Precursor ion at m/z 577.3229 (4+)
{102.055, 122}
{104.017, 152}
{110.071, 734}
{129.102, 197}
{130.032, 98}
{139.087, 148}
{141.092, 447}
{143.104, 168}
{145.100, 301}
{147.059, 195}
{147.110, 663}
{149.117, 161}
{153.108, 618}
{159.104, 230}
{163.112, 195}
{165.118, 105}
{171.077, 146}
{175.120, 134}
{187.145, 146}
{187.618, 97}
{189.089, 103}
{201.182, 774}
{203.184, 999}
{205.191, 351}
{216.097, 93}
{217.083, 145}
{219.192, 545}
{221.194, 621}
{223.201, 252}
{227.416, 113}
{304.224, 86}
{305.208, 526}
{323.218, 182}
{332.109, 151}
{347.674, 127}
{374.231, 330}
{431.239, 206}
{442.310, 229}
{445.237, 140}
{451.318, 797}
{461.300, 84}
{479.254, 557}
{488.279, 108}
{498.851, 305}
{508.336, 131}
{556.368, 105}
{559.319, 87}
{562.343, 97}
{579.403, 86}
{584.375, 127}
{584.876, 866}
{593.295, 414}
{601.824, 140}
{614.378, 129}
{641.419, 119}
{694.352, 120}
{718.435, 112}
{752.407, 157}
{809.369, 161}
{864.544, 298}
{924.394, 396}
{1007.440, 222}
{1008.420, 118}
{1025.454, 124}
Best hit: [+304.2054]-C[+71.0371]NTDDTIGDLK[+304.2054]K[+304.2054]
Confidence: 90%
Close rivals: none close
Modifications: an iTRAQ 8-plex tag on the N-terminus, propionamide on C1, an iTRAQ 8-plex tag on K11 and an iTRAQ 8-plex tag on K12
Theoretical neutral mass: 2305.2716 Da
Explained intensity: 28%
Bond coverage: 11 of 11
Precursor neutral mass: 2305.262 Da
Assignments:
584.876 → y5++
451.318 → y1
479.254 → b1
593.295 → b2
924.394 → b5
498.851 → y3++
442.310 → y2++
1007.440 → b6-H2O
809.369 → b4
332.109 → int TDD
1025.454 → b6
694.352 → b3
641.419 → y6++
1008.420 → b6-NH3
718.435 → int GDLK[+304.2054]
556.368 → y4++

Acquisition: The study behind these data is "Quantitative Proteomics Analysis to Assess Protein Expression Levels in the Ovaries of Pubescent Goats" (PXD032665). Taxon: Capra hircus. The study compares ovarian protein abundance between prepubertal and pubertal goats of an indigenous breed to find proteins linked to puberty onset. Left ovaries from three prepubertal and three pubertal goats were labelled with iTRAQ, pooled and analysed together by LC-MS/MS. Sample conditions: strain: Anhui white goat; material: ovary; itraq mix: prepubertal and pubertal ovaries. Protein digestion was performed with trypsin. These spectra were measured on Q Exactive HF.